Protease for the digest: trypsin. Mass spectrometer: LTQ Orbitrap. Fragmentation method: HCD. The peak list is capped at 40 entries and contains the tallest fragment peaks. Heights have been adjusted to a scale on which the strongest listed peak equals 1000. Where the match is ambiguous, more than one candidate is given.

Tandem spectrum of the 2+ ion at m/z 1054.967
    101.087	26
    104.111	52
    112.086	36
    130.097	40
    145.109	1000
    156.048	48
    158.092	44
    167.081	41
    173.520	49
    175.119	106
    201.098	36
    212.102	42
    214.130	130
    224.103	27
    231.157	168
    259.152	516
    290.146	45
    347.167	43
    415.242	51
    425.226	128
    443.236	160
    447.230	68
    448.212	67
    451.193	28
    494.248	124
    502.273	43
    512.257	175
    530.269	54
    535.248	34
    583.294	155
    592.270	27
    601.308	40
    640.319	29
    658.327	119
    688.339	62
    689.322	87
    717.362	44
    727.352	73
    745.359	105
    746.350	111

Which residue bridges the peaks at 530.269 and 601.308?
The step is 71.039; alanine (A) has residue mass 71.037 and matches it.

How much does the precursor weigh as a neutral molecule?
Multiplying (m/z − 1.00728) by 2 gives a neutral mass of 2107.919 Da.

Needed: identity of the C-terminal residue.
Residue: arginine (R).

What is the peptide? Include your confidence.
[iTRAQ4plex]-NPSSAGSWNSGSSGPGSTGN[Deamidated]R [0.98]

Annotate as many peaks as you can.
112.086 (Imm-R-NH3), 145.109 (intact tag), 158.092 (y1-NH3), 175.119 (y1), 212.102 (GPG internal), 231.157 (a1), 259.152 (b1), 290.146 (y2), 347.167 (y3), 415.242 (a3), 425.226 (b3-H2O), 443.236 (b3), 448.212 (y4), 502.273 (a4), 512.257 (b4-H2O), 530.269 (b4), 535.248 (y5), 583.294 (b5-H2O), 592.270 (y6), 601.308 (b5), 640.319 (b6-H2O), 658.327 (b6), 689.322 (y7), 717.362 (a7), 727.352 (b7-H2O), 745.359 (b7), 746.350 (y8)

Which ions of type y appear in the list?
y1, y2, y3, y4, y5, y6, y7 and y8.

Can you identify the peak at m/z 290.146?
The signal at m/z 290.146 corresponds to y2, namely the last 2 residues (NR), charge 1+.

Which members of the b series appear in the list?
b1, b3, b4, b5, b6 and b7.